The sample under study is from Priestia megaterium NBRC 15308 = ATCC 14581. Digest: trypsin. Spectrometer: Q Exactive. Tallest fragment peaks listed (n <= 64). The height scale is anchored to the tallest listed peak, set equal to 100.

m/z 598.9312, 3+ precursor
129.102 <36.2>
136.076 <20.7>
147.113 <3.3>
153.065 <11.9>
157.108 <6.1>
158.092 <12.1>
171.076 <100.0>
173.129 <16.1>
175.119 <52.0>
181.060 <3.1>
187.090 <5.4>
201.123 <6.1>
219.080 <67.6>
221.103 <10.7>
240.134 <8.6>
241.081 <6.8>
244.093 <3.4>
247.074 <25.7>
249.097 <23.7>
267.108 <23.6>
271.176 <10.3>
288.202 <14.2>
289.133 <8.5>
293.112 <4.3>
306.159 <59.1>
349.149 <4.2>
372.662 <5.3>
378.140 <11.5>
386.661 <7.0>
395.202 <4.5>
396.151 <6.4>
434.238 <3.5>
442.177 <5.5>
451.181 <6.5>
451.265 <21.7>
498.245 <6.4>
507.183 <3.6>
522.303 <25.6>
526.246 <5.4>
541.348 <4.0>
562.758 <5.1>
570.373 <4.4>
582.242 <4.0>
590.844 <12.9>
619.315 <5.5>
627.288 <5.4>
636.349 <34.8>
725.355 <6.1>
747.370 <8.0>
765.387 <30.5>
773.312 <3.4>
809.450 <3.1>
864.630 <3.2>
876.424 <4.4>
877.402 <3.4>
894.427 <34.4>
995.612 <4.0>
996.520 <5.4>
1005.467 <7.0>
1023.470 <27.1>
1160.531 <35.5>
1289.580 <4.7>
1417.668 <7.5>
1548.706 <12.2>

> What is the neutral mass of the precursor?
Taking the proton mass 1.00728 off the m/z and then multiplying by 3 gives 1793.772 Da.

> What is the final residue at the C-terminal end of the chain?
R = arginine.

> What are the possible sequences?
DMMKEHEEENAYLR, probability 99%

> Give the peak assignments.
136.076 imm Y, 157.108 y1-18, 158.092 y1-17, 175.119 y1, 219.080 a2, 244.093 internal EN, 247.074 b2, 249.097 internal EH-18, 267.108 internal EH, 271.176 y2-17, 288.202 y2, 349.149 internal NAY, 378.140 b6-17(2+), 386.661 b6(2+), 395.202 internal KEH, 396.151 internal EHE, 434.238 y3-17, 442.177 b7-18(2+), 451.181 b7(2+), 451.265 y3, 507.183 b8-17(2+), 522.303 y4, 526.246 internal MKEH, 619.315 y5-17, 636.349 y5, 747.370 y6-18, 765.387 y6, 876.424 y7-18, 877.402 y7-17, 894.427 y7, 1005.467 y8-18, 1023.470 y8, 1160.531 y9, 1289.580 y10, 1417.668 y11, 1548.706 y12

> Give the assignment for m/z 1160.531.
The ion y9 accounts for m/z 1160.531: the last 9 residues (HEEENAYLR), charge 1+.

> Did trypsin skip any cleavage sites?
Missed after K4; count 1.

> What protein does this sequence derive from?
Iron-sulfur cluster assembly accessory family protein (BG04_1957, A0A0B6AMR1), residues 18 to 31.

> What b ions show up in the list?
b2, b6 and b7.